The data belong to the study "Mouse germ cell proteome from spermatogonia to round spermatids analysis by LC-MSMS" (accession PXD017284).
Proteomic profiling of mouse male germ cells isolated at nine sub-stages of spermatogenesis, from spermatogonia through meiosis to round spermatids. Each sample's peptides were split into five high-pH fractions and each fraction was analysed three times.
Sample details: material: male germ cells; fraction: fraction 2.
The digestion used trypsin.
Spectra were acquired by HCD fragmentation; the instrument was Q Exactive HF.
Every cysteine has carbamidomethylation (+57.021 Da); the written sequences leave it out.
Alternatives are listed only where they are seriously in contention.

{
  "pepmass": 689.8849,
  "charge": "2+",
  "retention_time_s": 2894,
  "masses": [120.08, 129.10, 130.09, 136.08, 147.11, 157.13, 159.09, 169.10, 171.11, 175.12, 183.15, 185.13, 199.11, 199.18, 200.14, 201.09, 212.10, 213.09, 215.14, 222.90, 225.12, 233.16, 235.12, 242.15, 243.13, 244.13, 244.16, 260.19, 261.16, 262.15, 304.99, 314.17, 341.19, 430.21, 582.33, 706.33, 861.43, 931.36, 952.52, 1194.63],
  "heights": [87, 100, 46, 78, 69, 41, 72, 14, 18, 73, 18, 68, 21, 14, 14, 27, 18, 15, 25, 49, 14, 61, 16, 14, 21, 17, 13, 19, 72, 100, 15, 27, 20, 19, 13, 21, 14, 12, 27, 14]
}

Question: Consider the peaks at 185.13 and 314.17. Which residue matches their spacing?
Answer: Peak-to-peak difference 129.04; matches glutamate (E), residue mass 129.04.

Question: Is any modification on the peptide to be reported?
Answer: The answer is no.

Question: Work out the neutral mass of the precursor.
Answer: 1377.755 Da, where the mass equals 2 times (m/z − 1.00728).

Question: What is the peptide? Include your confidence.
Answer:
#1 IAELELQLQHGK, 0.98

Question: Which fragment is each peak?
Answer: {"129.10": "y1-H2O", "130.09": "y1-NH3", "147.11": "y1", "157.13": "a2", "185.13": "b2", "314.17": "b3", "341.19": "y3", "582.33": "y5", "952.52": "y8", "1194.63": "y10"}

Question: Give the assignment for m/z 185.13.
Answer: The ion b2 accounts for m/z 185.13: the first 2 residues (IA), charge 1+.

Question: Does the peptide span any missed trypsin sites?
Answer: No.

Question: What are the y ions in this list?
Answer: y1, y3, y5, y8 and y10.

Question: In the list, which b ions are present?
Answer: b2 and b3.